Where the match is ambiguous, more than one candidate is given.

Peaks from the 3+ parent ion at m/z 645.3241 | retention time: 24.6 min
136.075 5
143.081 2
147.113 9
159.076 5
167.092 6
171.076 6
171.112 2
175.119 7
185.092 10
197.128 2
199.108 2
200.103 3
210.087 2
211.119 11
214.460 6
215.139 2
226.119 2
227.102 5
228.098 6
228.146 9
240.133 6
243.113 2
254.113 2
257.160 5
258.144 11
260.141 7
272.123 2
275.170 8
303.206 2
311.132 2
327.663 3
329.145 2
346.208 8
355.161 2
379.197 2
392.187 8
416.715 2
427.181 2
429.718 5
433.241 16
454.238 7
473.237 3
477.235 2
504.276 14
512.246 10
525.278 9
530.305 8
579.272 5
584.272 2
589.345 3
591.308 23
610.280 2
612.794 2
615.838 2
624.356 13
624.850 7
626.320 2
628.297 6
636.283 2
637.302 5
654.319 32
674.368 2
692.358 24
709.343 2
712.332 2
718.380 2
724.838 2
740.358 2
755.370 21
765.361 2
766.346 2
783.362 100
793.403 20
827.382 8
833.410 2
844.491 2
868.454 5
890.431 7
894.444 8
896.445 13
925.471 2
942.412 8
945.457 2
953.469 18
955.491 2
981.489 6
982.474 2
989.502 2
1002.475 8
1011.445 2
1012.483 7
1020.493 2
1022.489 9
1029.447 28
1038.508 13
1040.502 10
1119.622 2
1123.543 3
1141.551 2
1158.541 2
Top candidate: ARPEAEEIGSTTTSASAQK, 0.90
PTMs: none
Calculated mass: 1932.9389 Da
Error: +6.0 ppm
From protein: Signal peptidase complex subunit 1 (DPMN_119604, A0A9D4JS31)
Protein's organism: Dreissena polymorpha
Precursor neutral mass: 1932.950 Da
Residues whose order the peaks leave open: A1-R2, P3-E4
Annotation: 147.113 is y1+, 275.170 is y2+, 346.208 is y3+, 433.241 is y4+, 504.276 is y5+, 591.308 is y6+, 692.358 is y7+, 793.403 is y8+, 894.444 is y9+, 981.489 is y10+, 1038.508 is y11+, 228.146 is b2+, 454.238 is b4+, 525.278 is b5+, 654.319 is b6+, 327.663 is b6++, 783.362 is b7+, 392.187 is b7++, 896.445 is b8+, 953.469 is b9+, 477.235 is b9++, 1040.502 is b10+, 1141.551 is b11+, 257.160 is y2-H2O+, 258.144 is y2-NH3+, 1020.493 is y11-H2O+, 211.119 is b2-NH3+, 637.302 is b6-NH3+, 765.361 is b7-H2O+, 766.346 is b7-NH3+, 1022.489 is b10-H2O+, 512.246 is b10-NH3++, 1123.543 is b11-H2O+, 612.794 is b12-H2O++, 755.370 is a7+, 868.454 is a8+, 925.471 is a9+, 159.076 is internal-SA, 171.112 is internal-IG, 199.108 is internal-PE-CO, 200.103 is internal-AQ, 227.102 is internal-PE, 427.181 is internal-PEAE

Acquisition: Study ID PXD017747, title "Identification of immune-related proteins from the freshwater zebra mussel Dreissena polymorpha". The biological source of the sample is Dreissena polymorpha. Proteins were subjected to digestion with trypsin. MS instrument: Q Exactive HF.